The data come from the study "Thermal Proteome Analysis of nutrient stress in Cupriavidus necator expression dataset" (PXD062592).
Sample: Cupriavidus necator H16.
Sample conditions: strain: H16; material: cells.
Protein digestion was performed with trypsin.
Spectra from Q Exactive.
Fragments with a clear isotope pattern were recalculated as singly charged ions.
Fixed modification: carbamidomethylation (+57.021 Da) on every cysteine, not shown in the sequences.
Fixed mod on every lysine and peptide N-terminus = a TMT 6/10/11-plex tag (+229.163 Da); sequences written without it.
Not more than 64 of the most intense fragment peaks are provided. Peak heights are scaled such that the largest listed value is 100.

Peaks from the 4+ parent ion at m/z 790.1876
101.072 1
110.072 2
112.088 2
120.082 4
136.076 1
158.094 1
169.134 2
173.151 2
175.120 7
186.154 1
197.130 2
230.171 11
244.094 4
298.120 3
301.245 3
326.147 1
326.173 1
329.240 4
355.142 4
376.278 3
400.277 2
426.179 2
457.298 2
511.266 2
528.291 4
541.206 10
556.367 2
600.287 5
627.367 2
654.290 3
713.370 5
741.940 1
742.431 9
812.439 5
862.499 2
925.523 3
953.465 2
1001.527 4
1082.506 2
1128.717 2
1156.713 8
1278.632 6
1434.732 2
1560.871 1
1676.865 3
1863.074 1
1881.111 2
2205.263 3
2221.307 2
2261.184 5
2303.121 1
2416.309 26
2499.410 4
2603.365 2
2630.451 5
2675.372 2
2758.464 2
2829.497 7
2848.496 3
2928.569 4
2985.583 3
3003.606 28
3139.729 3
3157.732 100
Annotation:
- y1 +R, 175.120
- y5, 528.291
- y8 +FFM, 953.465
- y9 +E, 1082.506
- y11 +PV, 1278.632
- y12 +R, 1434.732
- y14 +IE, 1676.865
- y19, 2416.309
- y23, 2758.464
- y24 +A, 2829.497
- b1 +V, 329.240
- b2 +A, 400.277
- b3 +G, 457.298
- b4 +V, 556.367
- b6 +AD, 742.431
- b8 +GK, 1156.713
- b13 2+, 862.499
- b14 3+ +R, 627.367
- b17 +PVE, 2205.263
- b19 +FF, 2499.410
- b20 +M, 2630.451
- y1-NH3, 158.094
- y5-NH3, 511.266
- b14-NH3, 1863.074
- a1, 301.245
- a8, 1128.717
- parent, 3157.732
- internal ADG, 244.094
- internal PVE, 326.173
- imm. Q, 101.072
- imm. R-NH3, 112.088
- imm. F, 120.082
- tag ion, 230.171
Best match: VAGVADGKPVEIERPVEFFMPAGQR [confident, 99%]
Mods: only the fixed ones
Molecular formula: C137[13C]8H231N35[15N]2O39S
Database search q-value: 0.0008